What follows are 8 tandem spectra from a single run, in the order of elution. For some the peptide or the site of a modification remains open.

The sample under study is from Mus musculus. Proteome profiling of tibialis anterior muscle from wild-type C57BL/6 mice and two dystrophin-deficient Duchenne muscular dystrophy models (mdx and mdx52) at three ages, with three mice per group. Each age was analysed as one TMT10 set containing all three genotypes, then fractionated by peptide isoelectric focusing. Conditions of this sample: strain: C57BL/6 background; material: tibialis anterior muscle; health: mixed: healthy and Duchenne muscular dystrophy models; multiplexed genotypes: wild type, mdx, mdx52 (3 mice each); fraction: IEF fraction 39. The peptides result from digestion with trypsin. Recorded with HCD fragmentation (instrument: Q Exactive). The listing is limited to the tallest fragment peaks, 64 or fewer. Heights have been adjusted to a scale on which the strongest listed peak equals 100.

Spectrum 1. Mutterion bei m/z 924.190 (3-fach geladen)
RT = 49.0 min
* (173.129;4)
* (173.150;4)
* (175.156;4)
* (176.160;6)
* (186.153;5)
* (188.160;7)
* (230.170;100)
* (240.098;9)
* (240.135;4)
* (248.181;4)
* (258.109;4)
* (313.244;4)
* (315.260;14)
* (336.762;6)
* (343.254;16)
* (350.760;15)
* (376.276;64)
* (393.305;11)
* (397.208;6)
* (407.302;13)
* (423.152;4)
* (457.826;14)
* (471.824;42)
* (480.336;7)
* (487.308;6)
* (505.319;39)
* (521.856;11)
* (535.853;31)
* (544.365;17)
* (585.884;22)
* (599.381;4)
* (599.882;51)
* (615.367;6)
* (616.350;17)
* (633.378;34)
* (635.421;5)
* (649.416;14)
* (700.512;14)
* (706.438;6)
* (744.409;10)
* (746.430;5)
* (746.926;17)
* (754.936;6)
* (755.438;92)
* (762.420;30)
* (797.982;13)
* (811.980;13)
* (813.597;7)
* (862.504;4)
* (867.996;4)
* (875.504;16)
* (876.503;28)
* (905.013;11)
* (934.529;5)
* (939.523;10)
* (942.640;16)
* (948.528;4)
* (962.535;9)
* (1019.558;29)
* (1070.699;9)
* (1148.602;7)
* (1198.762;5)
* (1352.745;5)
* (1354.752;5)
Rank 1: [TMT6plex]-IK[TMT6plex]LEQQVD[Dehydrated]DLEGSLEQEK[TMT6plex]
P(correct): 45%
Other possibilities: [TMT6plex]-IK[TMT6plex]LEQQVDD[Dehydrated]LEGSLEQEK[TMT6plex] (prob. 45%)
Same sequence; the site is what is uncertain.
Ions assigned (first sequence):
* 230.170 = intact tag
* 755.438 = b9++
* 376.276 = y1
* 599.882 = b6++
* 471.824 = b4++
* 505.319 = y2
* 633.378 = y3
* 535.853 = b5++
* 762.420 = y4
* 1019.558 = y7
* 876.503 = b11++
* 616.350 = y3-NH3
* 746.926 = b9-NH3++
* 875.504 = y5
* 343.254 = b1
* 942.640 = b4
* 350.760 = b2++
* 649.416 = b7++
* 700.512 = b2
* 315.260 = a1
* 407.302 = b3++
* 811.980 = b10++
* 905.013 = b12++
* 744.409 = y4-H2O
* 939.523 = b13-H2O++
* 240.098 = internal EQ-H2O
* 962.535 = y6
* 1070.699 = b5
* 813.597 = b3
* 1148.602 = y8
* 615.367 = y3-H2O
* 487.308 = y2-H2O
* 746.430 = b9-H2O++
* 1198.762 = b6
* 948.528 = b13++
* 867.996 = b11-NH3++
* 258.109 = internal EQ

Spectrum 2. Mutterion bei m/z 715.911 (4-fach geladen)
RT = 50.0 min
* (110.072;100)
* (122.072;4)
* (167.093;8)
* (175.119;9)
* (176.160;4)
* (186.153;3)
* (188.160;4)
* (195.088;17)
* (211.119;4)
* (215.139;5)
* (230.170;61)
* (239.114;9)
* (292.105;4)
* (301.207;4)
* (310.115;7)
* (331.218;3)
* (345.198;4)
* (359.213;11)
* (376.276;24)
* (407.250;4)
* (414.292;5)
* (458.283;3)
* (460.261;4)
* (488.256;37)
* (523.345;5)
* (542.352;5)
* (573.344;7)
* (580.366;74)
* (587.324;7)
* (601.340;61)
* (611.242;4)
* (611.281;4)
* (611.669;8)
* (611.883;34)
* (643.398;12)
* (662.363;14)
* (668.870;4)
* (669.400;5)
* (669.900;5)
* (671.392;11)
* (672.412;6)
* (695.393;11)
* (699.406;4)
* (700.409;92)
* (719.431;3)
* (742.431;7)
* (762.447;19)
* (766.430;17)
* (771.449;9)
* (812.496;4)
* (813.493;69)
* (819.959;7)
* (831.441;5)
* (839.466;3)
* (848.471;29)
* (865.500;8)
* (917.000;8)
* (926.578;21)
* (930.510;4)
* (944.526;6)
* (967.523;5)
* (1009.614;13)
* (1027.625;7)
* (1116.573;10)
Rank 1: [TMT6plex]-EEIVLLTHGDSVDK[TMT6plex]VADGFK[TMT6plex] with an M+1 precursor
P(correct): 99%
Ions assigned:
* 110.072 = imm(H)
* 700.409 = b4
* 580.366 = y3
* 813.493 = b5
* 601.340 = b3
* 230.170 = intact tag
* 488.256 = b2
* 611.883 = y7++
* 848.471 = y12++
* 376.276 = y1
* 926.578 = b6
* 762.447 = y10++
* 766.430 = y5
* 195.088 = internal HG
* 1009.614 = b7-H2O
* 643.398 = internal DK[TMT6plex]VA
* 695.393 = y4
* 359.213 = b1
* 239.114 = internal TH
* 611.669 = y13+++
* 167.093 = internal HG-CO
* 865.500 = y6
* 917.000 = y13++
* 819.959 = y11++
* 573.344 = a3
* 1027.625 = b7
* 310.115 = internal HGD
* 672.412 = a4
* 669.900 = y8++ M+1
* 523.345 = y2
* 669.400 = y8++
* 967.523 = y14++
* 215.139 = internal LT
* 460.261 = a2
* 668.870 = b10++
* 211.119 = internal TH-CO
* 839.466 = y12-H2O++
* 331.218 = a1

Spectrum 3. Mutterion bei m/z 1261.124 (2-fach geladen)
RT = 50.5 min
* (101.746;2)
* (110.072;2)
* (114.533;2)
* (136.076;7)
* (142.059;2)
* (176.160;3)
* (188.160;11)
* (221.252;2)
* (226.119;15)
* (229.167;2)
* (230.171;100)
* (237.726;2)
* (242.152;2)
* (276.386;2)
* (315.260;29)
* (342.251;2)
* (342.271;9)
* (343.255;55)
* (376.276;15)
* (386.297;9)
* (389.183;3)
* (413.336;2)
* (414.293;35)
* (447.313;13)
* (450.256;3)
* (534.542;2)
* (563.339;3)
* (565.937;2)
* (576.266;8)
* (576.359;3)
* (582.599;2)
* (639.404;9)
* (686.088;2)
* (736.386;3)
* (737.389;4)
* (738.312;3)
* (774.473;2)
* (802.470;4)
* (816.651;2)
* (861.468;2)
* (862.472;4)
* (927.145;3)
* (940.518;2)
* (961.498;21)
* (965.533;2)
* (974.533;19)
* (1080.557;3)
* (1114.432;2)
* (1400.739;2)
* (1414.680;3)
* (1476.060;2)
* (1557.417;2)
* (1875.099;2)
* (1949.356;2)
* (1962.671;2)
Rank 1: [TMT6plex]-IAPQYYDMSNFPQC[Carbamidomethyl]EAK[TMT6plex] with an M+1 precursor
P(correct): 99%
Ions assigned:
* 230.171 = intact tag
* 343.255 = b1
* 414.293 = b2
* 315.260 = a1
* 961.498 = y6
* 376.276 = y1
* 226.119 = internal PQ
* 447.313 = y2
* 386.297 = a2
* 639.404 = b4
* 136.076 = imm(Y)
* 802.470 = b5
* 737.389 = y4 M+1
* 1080.557 = b7
* 389.183 = internal PQY
* 576.359 = y3
* 736.386 = y4
* 965.533 = b6
* 774.473 = a5

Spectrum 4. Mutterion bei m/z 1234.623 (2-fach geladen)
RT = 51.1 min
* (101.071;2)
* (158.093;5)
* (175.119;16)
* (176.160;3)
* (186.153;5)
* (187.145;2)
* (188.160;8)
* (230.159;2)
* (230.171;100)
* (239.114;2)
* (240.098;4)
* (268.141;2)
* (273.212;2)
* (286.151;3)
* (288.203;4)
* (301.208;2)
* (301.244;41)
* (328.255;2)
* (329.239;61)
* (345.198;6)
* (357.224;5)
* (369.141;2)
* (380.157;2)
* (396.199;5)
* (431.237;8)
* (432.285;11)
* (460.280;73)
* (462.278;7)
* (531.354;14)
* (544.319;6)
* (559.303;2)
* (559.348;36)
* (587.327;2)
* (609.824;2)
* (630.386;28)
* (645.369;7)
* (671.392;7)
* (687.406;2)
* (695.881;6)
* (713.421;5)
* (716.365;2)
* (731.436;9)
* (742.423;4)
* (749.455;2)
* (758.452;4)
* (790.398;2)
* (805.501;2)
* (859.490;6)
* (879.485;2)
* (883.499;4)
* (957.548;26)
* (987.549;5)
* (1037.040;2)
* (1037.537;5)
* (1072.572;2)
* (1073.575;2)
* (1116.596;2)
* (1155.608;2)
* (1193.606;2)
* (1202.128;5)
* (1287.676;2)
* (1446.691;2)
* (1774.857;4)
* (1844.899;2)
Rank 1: [TMT6plex]-VMVATQQEM[Oxidation]MDAQLTLQQR with an M+2 precursor
P(correct): 55%
Other possibilities: [TMT6plex]-VMVATQQEMM[Oxidation]DAQLTLQQR with an M+2 precursor (prob. 45%)
Same sequence; the site is what is uncertain.
Ions assigned (first sequence):
* 230.171 = intact tag
* 460.280 = b2
* 329.239 = b1
* 301.244 = a1
* 559.348 = b3
* 630.386 = b4
* 957.548 = y8
* 175.119 = y1
* 531.354 = a3
* 432.285 = a2
* 731.436 = b5
* 431.237 = y3
* 645.369 = y5
* 859.490 = b6
* 544.319 = y4
* 987.549 = b7
* 158.093 = y1-NH3
* 713.421 = b5-H2O
* 758.452 = y6
* 286.151 = y2-NH3
* 1116.596 = b8
* 101.071 = imm(Q)
* 1073.575 = y9 M+1
* 1072.572 = y9

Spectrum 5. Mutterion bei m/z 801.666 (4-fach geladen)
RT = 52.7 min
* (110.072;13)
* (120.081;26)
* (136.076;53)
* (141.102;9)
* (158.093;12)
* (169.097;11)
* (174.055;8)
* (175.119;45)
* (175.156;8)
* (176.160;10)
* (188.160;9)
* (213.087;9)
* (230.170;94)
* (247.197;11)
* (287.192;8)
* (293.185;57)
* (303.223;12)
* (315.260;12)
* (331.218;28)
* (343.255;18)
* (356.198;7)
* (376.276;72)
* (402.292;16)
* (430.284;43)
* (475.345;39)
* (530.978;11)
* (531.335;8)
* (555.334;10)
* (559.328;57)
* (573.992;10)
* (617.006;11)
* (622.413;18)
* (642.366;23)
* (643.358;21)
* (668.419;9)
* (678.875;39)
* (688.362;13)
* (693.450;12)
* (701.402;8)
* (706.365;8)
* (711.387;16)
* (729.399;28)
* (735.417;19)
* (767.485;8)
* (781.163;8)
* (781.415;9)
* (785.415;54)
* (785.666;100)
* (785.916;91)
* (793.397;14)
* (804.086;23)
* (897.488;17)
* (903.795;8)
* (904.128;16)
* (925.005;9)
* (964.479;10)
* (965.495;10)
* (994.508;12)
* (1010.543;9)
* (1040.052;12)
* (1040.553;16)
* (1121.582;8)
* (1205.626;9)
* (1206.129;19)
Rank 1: [TMT6plex]-TVEM[Oxidation]SPAYTEEELK[TMT6plex]RFEEELAAR with an M+1 precursor
P(correct): 99%
Ions assigned:
* 785.666 = precursor-CH4SO++++ M+1
* 230.170 = intact tag
* 785.916 = precursor-CH4SO++++ M+2
* 559.328 = b3
* 785.415 = precursor-CH4SO++++
* 136.076 = imm(Y)
* 175.119 = y1
* 430.284 = b2
* 331.218 = b1
* 729.399 = b5-CH4SO
* 120.081 = imm(F)
* 804.086 = y18+++
* 642.366 = b4-CH4SO
* 1206.129 = y18++ M+1
* 897.488 = b7-CH4SO
* 1040.553 = y15++ M+1
* 402.292 = a2
* 793.397 = b5
* 688.362 = y6
* 158.093 = y1-NH3
* 303.223 = a1
* 1040.052 = y15++
* 617.006 = y13+++
* 530.978 = y11+++
* 964.479 = y8
* 573.992 = y12+++
* 925.005 = y13++
* 1205.626 = y18++
* 531.335 = a3
* 1121.582 = y16++
* 706.365 = b4

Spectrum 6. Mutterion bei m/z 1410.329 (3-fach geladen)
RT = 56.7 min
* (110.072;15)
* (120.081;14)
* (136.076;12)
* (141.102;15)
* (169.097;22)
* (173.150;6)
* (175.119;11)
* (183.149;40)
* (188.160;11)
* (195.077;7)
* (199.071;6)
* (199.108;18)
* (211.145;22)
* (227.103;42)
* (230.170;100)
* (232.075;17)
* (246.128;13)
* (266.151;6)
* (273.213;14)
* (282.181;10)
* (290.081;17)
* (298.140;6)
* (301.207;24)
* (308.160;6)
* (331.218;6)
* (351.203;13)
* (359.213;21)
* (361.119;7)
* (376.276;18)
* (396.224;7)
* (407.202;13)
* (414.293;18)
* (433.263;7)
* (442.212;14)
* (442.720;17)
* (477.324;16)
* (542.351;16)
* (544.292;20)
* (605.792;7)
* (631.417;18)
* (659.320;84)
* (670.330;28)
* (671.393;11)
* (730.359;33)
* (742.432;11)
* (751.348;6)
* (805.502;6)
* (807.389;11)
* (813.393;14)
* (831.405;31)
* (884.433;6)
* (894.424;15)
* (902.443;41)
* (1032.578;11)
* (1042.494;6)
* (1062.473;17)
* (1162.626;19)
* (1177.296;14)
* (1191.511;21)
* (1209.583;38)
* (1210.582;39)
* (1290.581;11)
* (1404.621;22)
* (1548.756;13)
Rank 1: [TMT6plex]-EGQDATAC[Carbamidomethyl]EVNPLAC[Carbamidomethyl]LSQTATC[Carbamidomethyl]APEIPAFSHGGFAYR with an M+3 precursor
P(correct): 90%
Ions assigned:
* 230.170 = intact tag
* 659.320 = b4
* 227.103 = internal PE
* 902.443 = b7
* 183.149 = internal PL-CO
* 1210.582 = y11 M+1
* 1209.583 = y11
* 730.359 = b5
* 831.405 = b6
* 670.330 = y6
* 211.145 = internal PL
* 169.097 = internal AP
* 1404.621 = b11
* 359.213 = b1
* 1191.511 = b9
* 544.292 = b3
* 199.108 = internal PE-CO
* 1062.473 = b8
* 232.075 = internal AC[Carbamidomethyl]
* 290.081 = internal C[Carbamidomethyl]E
* 141.102 = internal AP-CO
* 110.072 = imm(H)
* 894.424 = y8
* 813.393 = b6-H2O
* 120.081 = imm(F)
* 442.212 = internal PLAC[Carbamidomethyl]
* 1548.756 = y14
* 136.076 = imm(Y)
* 1290.581 = b10
* 175.119 = y1
* 807.389 = y7
* 282.181 = internal PLA
* 361.119 = internal AC[Carbamidomethyl]E
* 396.224 = internal NPLA
* 331.218 = a1
* 884.433 = b7-H2O
* 298.140 = internal APE

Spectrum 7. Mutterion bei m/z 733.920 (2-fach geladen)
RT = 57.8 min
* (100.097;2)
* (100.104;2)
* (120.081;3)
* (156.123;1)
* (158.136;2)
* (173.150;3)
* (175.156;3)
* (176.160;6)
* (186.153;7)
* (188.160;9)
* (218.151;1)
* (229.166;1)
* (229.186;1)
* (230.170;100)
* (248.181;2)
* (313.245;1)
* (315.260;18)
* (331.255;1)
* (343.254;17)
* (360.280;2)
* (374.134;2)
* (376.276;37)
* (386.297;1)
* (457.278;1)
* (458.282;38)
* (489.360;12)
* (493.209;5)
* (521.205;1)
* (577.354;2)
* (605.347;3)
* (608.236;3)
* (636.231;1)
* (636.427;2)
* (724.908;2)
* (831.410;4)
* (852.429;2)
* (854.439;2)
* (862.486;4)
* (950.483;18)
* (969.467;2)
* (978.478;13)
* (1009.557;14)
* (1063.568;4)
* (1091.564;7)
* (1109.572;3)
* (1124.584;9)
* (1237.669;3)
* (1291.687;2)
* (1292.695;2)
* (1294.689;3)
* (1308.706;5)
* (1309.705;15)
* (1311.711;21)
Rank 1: [TMT6plex]-IDFD[Dehydrated]EFLK[TMT6plex]
P(correct): 80%
Other possibilities: [TMT6plex]-IDFDE[Dehydrated]FLK[TMT6plex] (prob. 10%)
Same sequence; the site is what is uncertain.
Ions assigned (first sequence):
* 230.170 = intact tag
* 458.282 = b2
* 376.276 = y1
* 950.483 = a6
* 315.260 = a1
* 343.254 = b1
* 1009.557 = y6
* 978.478 = b6
* 489.360 = y2
* 1124.584 = y7
* 1091.564 = b7
* 831.410 = b5
* 862.486 = y5
* 1063.568 = a7
* 120.081 = imm(F)
* 605.347 = b3
* 636.427 = y3
* 374.134 = internal FD[Dehydrated]E
* 577.354 = a3
* 724.908 = precursor-H2O++
* 521.205 = internal FD[Dehydrated]EF

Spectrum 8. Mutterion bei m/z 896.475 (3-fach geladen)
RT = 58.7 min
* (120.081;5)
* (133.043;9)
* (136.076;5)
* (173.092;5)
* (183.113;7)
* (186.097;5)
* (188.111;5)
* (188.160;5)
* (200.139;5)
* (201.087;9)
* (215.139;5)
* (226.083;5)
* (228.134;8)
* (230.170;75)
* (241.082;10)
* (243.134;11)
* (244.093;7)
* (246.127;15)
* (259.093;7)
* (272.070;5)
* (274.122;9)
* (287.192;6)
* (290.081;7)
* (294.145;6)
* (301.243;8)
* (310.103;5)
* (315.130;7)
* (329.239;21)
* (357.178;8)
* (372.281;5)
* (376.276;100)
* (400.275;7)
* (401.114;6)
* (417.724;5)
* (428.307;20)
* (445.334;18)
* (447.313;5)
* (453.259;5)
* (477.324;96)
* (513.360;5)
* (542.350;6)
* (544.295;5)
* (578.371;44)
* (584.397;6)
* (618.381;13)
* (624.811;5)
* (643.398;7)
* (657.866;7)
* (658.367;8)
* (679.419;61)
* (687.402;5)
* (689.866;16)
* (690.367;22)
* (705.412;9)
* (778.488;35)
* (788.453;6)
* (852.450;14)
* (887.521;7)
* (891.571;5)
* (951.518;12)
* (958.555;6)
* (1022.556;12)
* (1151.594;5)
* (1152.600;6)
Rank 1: [TMT6plex]-VVW[Trp->Kynurenin]SM[Oxidation]VAENLEEC[Carbamidomethyl]IVTTTK[TMT6plex]
P(correct): 90%
Ions assigned:
* 376.276 = y1
* 477.324 = y2
* 230.170 = intact tag
* 679.419 = y4
* 578.371 = y3
* 778.488 = y5
* 329.239 = b1
* 428.307 = b2
* 246.127 = internal C[Carbamidomethyl]I-CO
* 852.450 = b5
* 618.381 = b3
* 951.518 = b6
* 1022.556 = b7
* 243.134 = internal LE
* 241.082 = internal EE-H2O
* 133.043 = imm(C(cam))
* 274.122 = internal C[Carbamidomethyl]I
* 201.087 = internal AE
* 705.412 = b4
* 301.243 = a1
* 357.178 = internal ENL
* 228.134 = internal NL
* 244.093 = internal EN
* 290.081 = internal EC[Carbamidomethyl]
* 887.521 = b6-CH4SO
* 259.093 = internal EE
* 315.130 = internal AEN
* 788.453 = b5-CH4SO
* 958.555 = b7-CH4SO
* 1152.600 = b8 M+1
* 215.139 = internal LE-CO
* 687.402 = b4-H2O
* 272.070 = internal EC[Carbamidomethyl]-H2O
* 891.571 = y6
* 1151.594 = b8
* 200.139 = internal NL-CO
* 226.083 = internal EN-H2O
* 173.092 = internal AE-CO